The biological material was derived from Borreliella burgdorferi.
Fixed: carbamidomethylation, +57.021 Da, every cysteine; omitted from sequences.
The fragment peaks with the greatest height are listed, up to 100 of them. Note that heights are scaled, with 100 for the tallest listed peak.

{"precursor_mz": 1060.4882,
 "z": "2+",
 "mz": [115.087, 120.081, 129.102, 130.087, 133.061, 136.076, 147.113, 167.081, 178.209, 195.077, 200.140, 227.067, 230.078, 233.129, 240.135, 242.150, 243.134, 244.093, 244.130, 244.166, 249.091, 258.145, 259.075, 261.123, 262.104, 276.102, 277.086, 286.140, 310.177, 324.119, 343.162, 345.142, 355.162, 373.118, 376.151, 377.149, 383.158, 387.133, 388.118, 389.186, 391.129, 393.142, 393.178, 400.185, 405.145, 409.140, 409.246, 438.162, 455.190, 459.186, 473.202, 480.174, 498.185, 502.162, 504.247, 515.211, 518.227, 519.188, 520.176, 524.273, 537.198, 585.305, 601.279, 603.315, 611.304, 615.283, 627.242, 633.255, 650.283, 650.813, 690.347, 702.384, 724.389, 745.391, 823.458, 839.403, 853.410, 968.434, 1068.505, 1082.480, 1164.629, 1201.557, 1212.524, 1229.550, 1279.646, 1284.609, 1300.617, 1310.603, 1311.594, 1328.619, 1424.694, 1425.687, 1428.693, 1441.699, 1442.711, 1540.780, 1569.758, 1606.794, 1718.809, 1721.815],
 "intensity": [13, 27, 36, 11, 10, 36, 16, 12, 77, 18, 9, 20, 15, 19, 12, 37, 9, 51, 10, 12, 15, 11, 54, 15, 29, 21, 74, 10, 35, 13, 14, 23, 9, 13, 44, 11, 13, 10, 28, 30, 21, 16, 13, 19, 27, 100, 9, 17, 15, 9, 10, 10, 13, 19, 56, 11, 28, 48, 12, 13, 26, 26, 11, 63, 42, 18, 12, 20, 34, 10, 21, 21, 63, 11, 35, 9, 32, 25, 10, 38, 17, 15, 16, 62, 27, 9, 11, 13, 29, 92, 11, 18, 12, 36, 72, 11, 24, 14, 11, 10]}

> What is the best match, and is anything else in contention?
N[Deamidated]GLNDYYDNNIVLSDVYK - strong, 85%

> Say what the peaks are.
147.113 y1, 310.177 y2, 409.246 y3, 524.273 y4, 611.304 y5, 724.389 y6, 823.458 y7, 1164.629 y10, 1279.646 y11, 1442.711 y12, 286.140 b3, 400.185 b4, 515.211 b5, 129.102 y1-H2O, 130.087 y1-NH3, 1425.687 y12-NH3, 383.158 b4-NH3, 498.185 b5-NH3, 258.145 a3, 136.076 immonium Y

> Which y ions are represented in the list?
y1, y2, y3, y4, y5, y6, y7, y10, y11 and y12.

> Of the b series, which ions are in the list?
b3, b4 and b5.